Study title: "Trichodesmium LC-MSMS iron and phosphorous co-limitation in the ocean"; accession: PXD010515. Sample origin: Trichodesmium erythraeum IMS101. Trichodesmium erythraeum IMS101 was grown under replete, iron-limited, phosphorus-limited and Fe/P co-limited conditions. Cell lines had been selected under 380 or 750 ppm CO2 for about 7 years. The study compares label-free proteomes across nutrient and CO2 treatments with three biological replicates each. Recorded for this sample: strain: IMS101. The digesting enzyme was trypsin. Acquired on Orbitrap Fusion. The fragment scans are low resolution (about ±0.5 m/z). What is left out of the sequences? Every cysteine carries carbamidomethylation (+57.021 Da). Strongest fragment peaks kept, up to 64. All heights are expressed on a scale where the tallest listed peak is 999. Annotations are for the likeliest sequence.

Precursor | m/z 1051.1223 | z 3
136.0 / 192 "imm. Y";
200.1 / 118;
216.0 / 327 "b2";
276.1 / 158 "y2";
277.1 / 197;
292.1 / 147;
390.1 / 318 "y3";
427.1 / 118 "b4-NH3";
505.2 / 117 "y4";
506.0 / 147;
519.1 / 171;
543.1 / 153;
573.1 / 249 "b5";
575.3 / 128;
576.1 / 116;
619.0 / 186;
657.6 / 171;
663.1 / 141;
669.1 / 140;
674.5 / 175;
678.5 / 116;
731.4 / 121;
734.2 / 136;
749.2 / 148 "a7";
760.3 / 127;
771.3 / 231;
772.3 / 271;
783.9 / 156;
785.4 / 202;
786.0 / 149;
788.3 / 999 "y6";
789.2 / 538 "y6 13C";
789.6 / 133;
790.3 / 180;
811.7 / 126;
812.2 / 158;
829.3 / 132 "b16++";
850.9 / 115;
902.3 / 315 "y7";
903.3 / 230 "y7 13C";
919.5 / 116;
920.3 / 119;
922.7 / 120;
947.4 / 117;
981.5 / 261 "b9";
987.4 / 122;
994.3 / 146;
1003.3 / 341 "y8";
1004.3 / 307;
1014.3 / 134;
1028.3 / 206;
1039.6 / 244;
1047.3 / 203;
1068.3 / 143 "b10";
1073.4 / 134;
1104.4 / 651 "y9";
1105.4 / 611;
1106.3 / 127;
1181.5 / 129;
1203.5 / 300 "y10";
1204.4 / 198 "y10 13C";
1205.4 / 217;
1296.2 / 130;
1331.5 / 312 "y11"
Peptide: TNLDEFGM(ox)GSSTENSAYQVTTNPWDNTR
Est. probability: 0.99
Molecular formula: C131H195N37O52S
Mass error: -0.7 ppm
Intensity explained: 45%
Bond coverage: 14 of 27
Protein: Glutamyl-tRNA(Gln) amidotransferase subunit A (gatA, Q113L8)
Protein positions: 118-145
Neutral mass: 3150.345 Da